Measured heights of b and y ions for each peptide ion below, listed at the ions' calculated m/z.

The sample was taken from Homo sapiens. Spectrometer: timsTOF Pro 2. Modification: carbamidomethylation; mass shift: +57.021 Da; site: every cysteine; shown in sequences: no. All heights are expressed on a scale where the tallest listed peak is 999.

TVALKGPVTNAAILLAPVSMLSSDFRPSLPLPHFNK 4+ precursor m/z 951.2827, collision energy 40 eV
> 491.290 <323> = b10²⁺
> 513.340 <158> = b5
> 526.798 <165> = y9²⁺
> 526.809 <654> = b11²⁺
> 562.327 <654> = b12²⁺
> 618.869 <518> = b13²⁺
> 642.336 <79> = y5
> 667.414 <316> = b7
> 675.411 <639> = b14²⁺
> 731.953 <79> = b15²⁺
> 766.482 <180> = b8
> 767.472 <467> = b16²⁺
> 827.939 <72> = y14²⁺
> 852.473 <273> = y7
> 871.455 <338> = y15²⁺
> 993.517 <381> = y17²⁺
> 1037.033 <474> = y18²⁺
> 1052.589 <201> = y9
> 1052.610 <359> = b11
> 1123.647 <345> = b12
> 1135.094 <359> = y20²⁺
> 1170.612 <86> = y21²⁺
> 1227.154 <999> = y22²⁺
> 1236.731 <79> = b13
> 1283.696 <374> = y23²⁺
> 1340.238 <72> = y24²⁺
> 1349.815 <244> = b14
> 1533.936 <79> = b16

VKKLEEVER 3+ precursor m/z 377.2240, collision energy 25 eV
> 304.162 <106> = y2
> 403.230 <999> = y3
> 451.751 <989> = y7²⁺
> 515.798 <221> = y8²⁺
> 532.273 <692> = y4
> 661.315 <471> = y5
> 774.399 <490> = y6
> 902.494 <250> = y7

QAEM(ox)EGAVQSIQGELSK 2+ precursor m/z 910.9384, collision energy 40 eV
> 234.145 <415> = y2
> 329.146 <305> = b3
> 347.229 <337> = y3
> 476.181 <999> = b4
> 476.271 <136> = y4
> 533.293 <753> = y5
> 605.224 <279> = b5
> 661.352 <610> = y6
> 662.245 <65> = b6
> 733.282 <500> = b7
> 774.436 <227> = y7
> 832.351 <71> = b8
> 861.468 <324> = y8
> 960.409 <71> = b9
> 989.526 <487> = y9
> 1088.595 <246> = y10
> 1159.632 <188> = y11
> 1160.525 <156> = b11
> 1216.653 <253> = y12
> 1288.584 <71> = b12
> 1345.696 <305> = y13

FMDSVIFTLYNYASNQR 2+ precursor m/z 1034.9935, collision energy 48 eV
> 279.116 <700> = b2
> 303.178 <168> = y2
> 394.143 <539> = b3
> 417.220 <685> = y3
> 481.175 <962> = b4
> 504.252 <773> = y4
> 575.290 <707> = y5
> 580.244 <846> = b5
> 693.328 <532> = b6
> 738.353 <423> = y6
> 840.396 <292> = b7
> 852.396 <642> = y7
> 941.444 <160> = b8
> 1015.459 <715> = y8
> 1128.543 <605> = y9
> 1217.591 <80> = b10
> 1229.591 <999> = y10
> 1376.659 <270> = y11
> 1489.743 <153> = y12
> 1588.812 <153> = y13
> 1675.844 <87> = y14

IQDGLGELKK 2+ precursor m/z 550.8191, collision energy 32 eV
> 275.208 <677> = y2
> 357.177 <576> = b3
> 388.292 <914> = y3
> 414.198 <779> = b4
> 527.282 <169> = b5
> 574.356 <999> = y5
> 687.440 <643> = y6
> 713.346 <457> = b7
> 744.461 <491> = y7
> 826.430 <169> = b8
> 859.488 <914> = y8
> 987.547 <372> = y9

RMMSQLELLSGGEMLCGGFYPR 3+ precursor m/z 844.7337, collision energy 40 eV
> 272.172 <486> = y2
> 374.186 <500> = b6²⁺
> 419.189 <83> = b3
> 428.692 <319> = y7²⁺
> 435.235 <513> = y3
> 438.707 <631> = b7²⁺
> 485.234 <153> = y8²⁺
> 495.249 <493> = b8²⁺
> 506.221 <506> = b4
> 551.791 <687> = b9²⁺
> 582.303 <284> = y4
> 595.307 <166> = b10²⁺
> 623.818 <347> = b11²⁺
> 634.280 <541> = b5
> 639.325 <257> = y5
> 643.786 <76> = y11²⁺
> 652.328 <444> = b12²⁺
> 696.346 <999> = y6
> 716.850 <326> = b13²⁺
> 747.364 <395> = b6
> 856.377 <541> = y7
> 876.407 <555> = b7
> 969.461 <305> = y8
> 989.491 <395> = b8
> 1100.502 <69> = y9
> 1102.575 <389> = b9
> 1189.607 <506> = b10
> 1229.544 <194> = y10
> 1246.628 <76> = b11
> 1286.566 <284> = y11
> 1303.650 <90> = b12
> 1343.587 <451> = y12
> 1430.619 <278> = y13
> 1432.692 <215> = b13
> 1543.703 <180> = y14
> 1563.733 <139> = b14
> 1676.817 <69> = b15